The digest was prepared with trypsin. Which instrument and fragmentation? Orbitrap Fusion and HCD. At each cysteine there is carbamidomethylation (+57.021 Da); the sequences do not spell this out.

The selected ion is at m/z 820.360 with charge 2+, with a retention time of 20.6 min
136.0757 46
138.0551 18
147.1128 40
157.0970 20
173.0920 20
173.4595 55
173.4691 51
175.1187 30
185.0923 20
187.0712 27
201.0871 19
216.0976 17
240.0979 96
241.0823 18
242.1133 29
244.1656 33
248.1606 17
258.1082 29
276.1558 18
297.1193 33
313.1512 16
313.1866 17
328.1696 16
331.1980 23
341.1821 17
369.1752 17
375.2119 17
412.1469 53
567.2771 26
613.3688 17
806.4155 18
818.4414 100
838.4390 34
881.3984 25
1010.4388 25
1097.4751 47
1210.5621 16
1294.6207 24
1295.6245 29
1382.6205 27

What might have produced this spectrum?
EQGDLSENAEYDAAK [99%]

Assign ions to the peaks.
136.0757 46 immonium Y
138.0551 18 ?
147.1128 40 y1
157.0970 20 ?
173.0920 20 ?
173.4595 55 ?
173.4691 51 ?
175.1187 30 ?
185.0923 20 ?
187.0712 27 ?
201.0871 19 ?
216.0976 17 ?
240.0979 96 b2-H2O
241.0823 18 b2-NH3
242.1133 29 ?
244.1656 33 ?
248.1606 17 ?
258.1082 29 b2
276.1558 18 ?
297.1193 33 b3-H2O
313.1512 16 ?
313.1866 17 ?
328.1696 16 ?
331.1980 23 ?
341.1821 17 ?
369.1752 17 ?
375.2119 17 ?
412.1469 53 b4-H2O
567.2771 26 y5
613.3688 17 ?
806.4155 18 ?
818.4414 100 ?
838.4390 34 ?
881.3984 25 y8
1010.4388 25 y9
1097.4751 47 y10
1210.5621 16 y11
1294.6207 24 ?
1295.6245 29 ?
1382.6205 27 ?

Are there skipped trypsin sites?
It has none.

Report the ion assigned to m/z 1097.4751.
The peak at m/z 1097.4751 is assigned to y10, which represents the last 10 residues (SENAEYDAAK), charge 1+.

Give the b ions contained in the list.
b2.

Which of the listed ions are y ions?
y1, y5, y8, y9, y10 and y11.